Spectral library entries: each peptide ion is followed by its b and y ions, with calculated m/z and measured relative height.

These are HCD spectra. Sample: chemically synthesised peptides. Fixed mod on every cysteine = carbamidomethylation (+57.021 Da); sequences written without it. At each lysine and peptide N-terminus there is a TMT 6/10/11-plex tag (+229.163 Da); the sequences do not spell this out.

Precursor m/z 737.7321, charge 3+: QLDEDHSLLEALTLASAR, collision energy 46
-----
175.1190/23% y1
246.1561/4% y2
333.1881/3% y3
358.2288/26% b1
404.2252/6% y4
471.3128/12% b2
484.2378/26% b6(2+)
517.3093/6% y5
527.7538/18% b7(2+)
584.2958/2% b8(2+)
586.3398/42% b3
618.3569/10% y6
715.3824/17% b4
731.4410/7% y7
802.4781/12% y8
830.4093/100% b5
931.5208/11% y9
967.4683/2% b6
1044.6047/9% y10
1157.6888/3% y11
1244.7208/3% y12
-----

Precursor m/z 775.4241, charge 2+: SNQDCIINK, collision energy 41
-----
317.2022/29% b1
376.2757/53% y1
431.2452/24% b2
490.3187/69% y2
559.3038/28% b3
560.3051/3% y7(2+)
603.4027/54% y3
674.3307/100% b4
716.4868/16% y4
834.3613/72% b5
876.5175/31% y5
947.4454/43% b6
991.5444/12% y6
1060.5294/30% b7
1119.6029/4% y7
1174.5724/17% b8
1233.6459/4% y8
-----

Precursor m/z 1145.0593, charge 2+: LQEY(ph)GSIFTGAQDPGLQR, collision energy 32
-----
175.1190/4% y1
303.1775/1% y2
343.2543/7% b1
471.3128/7% b2
570.3358/100% y5
600.3555/4% b3
685.3628/2% y6
723.8704/1% y14(2+)
843.3851/3% b4
941.4799/4% y9
987.4386/2% b6
1042.5276/3% y10
1100.5227/4% b7
1189.5961/4% y11
1247.5911/4% b8
1302.6801/1% y12
1446.7335/1% y14
1604.7559/1% b12
1719.7828/19% b13
-----

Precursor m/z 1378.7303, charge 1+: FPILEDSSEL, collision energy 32
-----
377.2386/100% b1
474.2914/19% b2
587.3754/54% b3
700.4595/35% b4
792.3622/4% y7
829.5021/35% b5
944.5291/59% b6
1002.4990/22% y9
1031.5610/13% b7
1118.5931/12% b8
1247.6357/20% b9
-----

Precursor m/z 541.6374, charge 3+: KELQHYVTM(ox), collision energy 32
-----
166.0532/11% y1
267.1009/21% y2
358.7390/2% b2(2+)
366.1693/1% y3
415.2810/3% b3(2+)
479.3103/37% b4(2+)
547.8398/100% b5(2+)
629.3714/41% b6(2+)
678.9056/19% b7(2+)
716.4707/1% b2
729.4294/3% b8(2+)
829.5547/2% b3
957.6133/8% b4
-----

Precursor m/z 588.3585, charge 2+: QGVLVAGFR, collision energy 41
-----
175.1190/62% y1
322.1874/5% y2
358.2288/29% b1
379.2088/10% y3
415.2502/36% b2
450.2459/16% y4
514.3187/85% b3
549.3143/11% y5
627.4027/100% b4
662.3984/13% y6
726.4711/40% b5
761.4669/6% y7
797.5082/20% b6
818.4883/37% y8
854.5297/20% b7
-----

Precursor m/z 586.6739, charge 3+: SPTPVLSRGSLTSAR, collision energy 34
-----
175.1190/100% y1
246.1561/6% y2
317.2022/79% b1
333.1881/6% y3
424.2408/4% y8(2+)
434.2358/10% y4
467.7569/7% y9(2+)
515.3027/60% b3
524.2989/6% y10(2+)
534.3242/34% b8(2+)
547.3198/8% y5
562.8349/4% b9(2+)
573.8331/2% y11(2+)
606.3509/9% b10(2+)
622.3595/15% y12(2+)
634.3519/9% y6
662.8929/13% b11(2+)
691.3734/46% y7
711.4238/36% b5
713.4168/21% b12(2+)
721.4097/72% y14(2+)
756.9328/30% b13(2+)
792.4514/36% b14(2+)
824.5079/6% b6
911.5400/2% b7
-----

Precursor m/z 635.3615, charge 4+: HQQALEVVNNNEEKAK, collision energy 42
-----
184.1182/2% b1(2+)
248.1475/15% b2(2+)
312.1768/92% b3(2+)
347.6953/100% b4(2+)
367.2291/31% b1
376.2757/13% y1
402.7890/11% y3(2+)
404.2374/17% b5(2+)
447.3128/13% y2
467.3103/14% y4(2+)
468.7587/24% b6(2+)
495.2877/32% b2
518.2928/1% b7(2+)
531.8316/8% y5(2+)
588.8531/12% y6(2+)
623.3463/19% b3
645.8745/15% y7(2+)
694.3834/38% b4
702.8960/27% y8(2+)
752.4302/17% y9(2+)
801.9644/6% y10(2+)
804.5707/3% y3
807.4675/11% b5
866.4857/4% y11(2+)
933.6133/3% y4
936.5101/20% b6
1035.5785/4% b7
1062.6559/2% y5
-----

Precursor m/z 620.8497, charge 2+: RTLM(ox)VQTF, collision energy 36
-----
166.0863/100% y1
267.1339/90% y2
374.2229/42% b4(2+)
386.2713/19% b1
395.1925/8% y3
423.7571/12% b5(2+)
487.3190/8% b2
487.7864/75% b6(2+)
538.3102/21% b7(2+)
600.4031/27% b3
747.4385/17% b4
846.5069/21% b5
974.5654/19% b6
-----

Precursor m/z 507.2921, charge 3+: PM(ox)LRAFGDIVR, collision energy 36
-----
175.1190/100% y1
274.1874/9% y2
353.6978/3% y6(2+)
372.2254/5% b4(2+)
387.2714/91% y3
467.2669/7% y8(2+)
474.2584/19% b2
481.2782/3% b6(2+)
502.2984/36% y4
509.7889/3% b7(2+)
523.8089/16% y9(2+)
559.3198/52% y5
567.3024/100% b8(2+)
587.3424/5% b3
623.8444/22% b9(2+)
673.3786/9% b10(2+)
706.3882/33% y6
777.4254/45% y7
1133.5975/2% b8
-----